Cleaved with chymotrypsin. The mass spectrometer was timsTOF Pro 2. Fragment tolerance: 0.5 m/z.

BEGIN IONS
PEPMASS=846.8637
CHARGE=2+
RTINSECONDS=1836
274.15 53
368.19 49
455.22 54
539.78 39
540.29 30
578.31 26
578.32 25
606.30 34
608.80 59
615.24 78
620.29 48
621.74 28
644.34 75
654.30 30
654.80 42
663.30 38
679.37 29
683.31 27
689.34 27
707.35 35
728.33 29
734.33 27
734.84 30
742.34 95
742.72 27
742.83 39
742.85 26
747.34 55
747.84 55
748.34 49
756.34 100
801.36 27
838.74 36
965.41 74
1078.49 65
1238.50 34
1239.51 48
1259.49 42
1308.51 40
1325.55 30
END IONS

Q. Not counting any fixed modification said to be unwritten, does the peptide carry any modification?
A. Yes, specifically carbamidomethylation on C10.

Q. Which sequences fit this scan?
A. NTKFSEEELC(cam)SWY
How sure: near certain

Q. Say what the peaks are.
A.
368.19  y(2)
455.22  y(3)
539.78  b(9)²⁺
578.31  b(5)
615.24  y(4)
654.30  b(11)-H2O²⁺
663.30  b(11)²⁺
679.37  a(6)
689.34  b(6)-H2O
707.35  b(6)
728.33  y(5)
756.34  b(12)²⁺
965.41  b(8)
1078.49  b(9)
1238.50  b(10)
1308.51  b(11)-NH3
1325.55  b(11)

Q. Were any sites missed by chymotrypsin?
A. The count is 3, after F4, L9 and W12.

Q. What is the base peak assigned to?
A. m/z 756.34 is labelled b(12)²⁺, which refers to the first 12 residues (NTKFSEEELCSW), charge 2+.

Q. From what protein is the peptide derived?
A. Recoverin (RCVRN, P35243), residues 20 to 32.